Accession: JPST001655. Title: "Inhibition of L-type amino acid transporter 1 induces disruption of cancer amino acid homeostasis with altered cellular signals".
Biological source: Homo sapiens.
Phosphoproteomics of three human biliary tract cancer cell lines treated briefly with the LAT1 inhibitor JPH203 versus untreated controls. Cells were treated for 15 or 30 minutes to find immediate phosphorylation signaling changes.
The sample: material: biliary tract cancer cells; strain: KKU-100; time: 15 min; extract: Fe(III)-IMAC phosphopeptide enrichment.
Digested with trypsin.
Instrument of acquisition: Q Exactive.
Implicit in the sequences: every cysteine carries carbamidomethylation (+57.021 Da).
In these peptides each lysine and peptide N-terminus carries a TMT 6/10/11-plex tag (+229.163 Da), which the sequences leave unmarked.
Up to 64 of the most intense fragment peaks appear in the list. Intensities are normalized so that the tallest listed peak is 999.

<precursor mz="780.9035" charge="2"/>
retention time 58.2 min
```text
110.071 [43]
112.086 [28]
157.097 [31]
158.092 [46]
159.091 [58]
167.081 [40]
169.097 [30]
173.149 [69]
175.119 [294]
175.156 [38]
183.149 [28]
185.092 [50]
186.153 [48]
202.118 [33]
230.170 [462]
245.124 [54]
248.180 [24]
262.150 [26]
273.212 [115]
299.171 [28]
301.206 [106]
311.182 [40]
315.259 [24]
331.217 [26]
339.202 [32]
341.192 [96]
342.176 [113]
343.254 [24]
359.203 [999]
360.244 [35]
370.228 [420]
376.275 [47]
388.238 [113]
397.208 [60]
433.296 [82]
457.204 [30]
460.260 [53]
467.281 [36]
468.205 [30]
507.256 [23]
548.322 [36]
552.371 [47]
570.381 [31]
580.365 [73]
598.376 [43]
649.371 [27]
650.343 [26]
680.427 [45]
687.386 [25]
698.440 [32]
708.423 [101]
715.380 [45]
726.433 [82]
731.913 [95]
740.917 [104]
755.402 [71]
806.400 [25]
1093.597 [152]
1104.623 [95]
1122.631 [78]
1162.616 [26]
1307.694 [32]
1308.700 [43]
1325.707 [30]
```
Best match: AS[Phospho]PIQPALDPSR - firm, 99%
Chemical formula: C62[13C]4H111N17[15N]O23P
Theoretical neutral mass: 1559.7912 Da
Error: +0.8 ppm
Bonds covered: 6 of 11
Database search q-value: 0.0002
From protein: Sphingosine 1-phosphate receptor 3 (S1PR3, Q99500)
Neutral mass: 1559.792 Da
Order not shown by the fragments: P3-Q5, P6-D9
Peaks accounted for:
y3+ 359.203
cleaved tag 230.170
b2-H3PO4+ 370.228
y1+ 175.119
y10+ 1093.597
a1+ 273.212
y3-NH3+ 342.176
b1+ 301.206
b5-H3PO4+ 708.423
y3-H2O+ 341.192
b9-H3PO4+ 1104.623
p-H3PO4++ 731.913
b4-H3PO4+ 580.365
y7+ 755.402
internal PALD 397.208
y2-NH3+ 245.124
internal PS 185.092
y1-NH3+ 158.092
internal PS-H2O 167.081
b3-H3PO4+ 467.281
internal PIQ 339.202
internal PS-CO 157.097
y4-NH3+ 457.204
b2+ 468.205
internal PA 169.097
R-NH3 immonium 112.086
y2+ 262.150
y11-H3PO4+ 1162.616
b5+ 806.400